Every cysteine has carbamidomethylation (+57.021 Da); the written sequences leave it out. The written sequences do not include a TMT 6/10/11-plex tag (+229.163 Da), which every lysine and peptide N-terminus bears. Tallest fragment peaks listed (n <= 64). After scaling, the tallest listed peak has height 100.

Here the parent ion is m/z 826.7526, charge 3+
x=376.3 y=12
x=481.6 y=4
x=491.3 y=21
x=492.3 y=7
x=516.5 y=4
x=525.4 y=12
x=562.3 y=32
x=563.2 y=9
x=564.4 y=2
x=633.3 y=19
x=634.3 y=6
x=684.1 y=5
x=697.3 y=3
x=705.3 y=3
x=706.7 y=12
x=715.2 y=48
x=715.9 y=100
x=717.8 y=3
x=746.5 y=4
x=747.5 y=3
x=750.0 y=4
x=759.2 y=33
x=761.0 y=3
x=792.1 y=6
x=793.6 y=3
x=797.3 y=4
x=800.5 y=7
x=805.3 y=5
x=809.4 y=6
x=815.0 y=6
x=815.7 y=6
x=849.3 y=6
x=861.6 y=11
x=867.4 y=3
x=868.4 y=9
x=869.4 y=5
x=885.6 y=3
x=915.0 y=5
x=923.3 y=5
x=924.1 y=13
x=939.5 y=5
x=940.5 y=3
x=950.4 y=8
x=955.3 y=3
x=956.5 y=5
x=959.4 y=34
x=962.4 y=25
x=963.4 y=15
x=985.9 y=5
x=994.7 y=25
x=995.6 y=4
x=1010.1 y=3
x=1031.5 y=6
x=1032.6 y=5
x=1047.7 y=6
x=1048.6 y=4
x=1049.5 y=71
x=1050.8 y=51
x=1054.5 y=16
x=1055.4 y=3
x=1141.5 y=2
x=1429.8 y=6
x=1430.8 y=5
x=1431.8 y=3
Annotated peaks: 376.3 y1 +K, 491.3 y2 +D, 562.3 y3 +A, 633.3 y4 +A, 746.5 y5 +L, 861.6 y6 +D, 1047.7 y7 +W, 1429.8 y11, 715.2 y11^2, 759.2 y12^2 +S, 705.3 b5, 849.3 b7 +SG, 962.4 b8 +L, 1049.5 b9 +S, 525.4 b9^2, 809.4 b14^2, 959.4 b17^2 +DLA, 994.7 b18^2 +A, 1031.5 b9-18, 492.3 y2 iso1, 563.2 y3 iso1, 634.3 y4 iso1, 963.4 b8 iso1, 1048.6 y7 iso1, 1430.8 y11 iso1
Sequences that fit: {"DSDTGSGLSPPSTWDLAADK": "confident, 99%"}
Mods: only the fixed ones | Chemical formula: C101[13C]8H170N24[15N]2O39 | Theoretical neutral mass: 2477.2328 Da | Share of listed intensity explained: 56% | Cleavages seen: 11 of 19 | Protein's organism: Paratrimastix pyriformis | Precursor neutral mass: 2477.236 Da | Order not shown by the fragments: D1-G5, S6-G7, P10-T13

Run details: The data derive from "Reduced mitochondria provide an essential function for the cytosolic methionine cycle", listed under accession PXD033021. Sample species: Paratrimastix pyriformis. Sample details: material: cells; tmt channels: differential centrifugation subcellular fractions (LOPIT). Cleaved with trypsin. The fragmentation method was CID, and the measurements were made on Orbitrap Fusion. Fragments were measured at unit resolution, so match them within 0.5 m/z.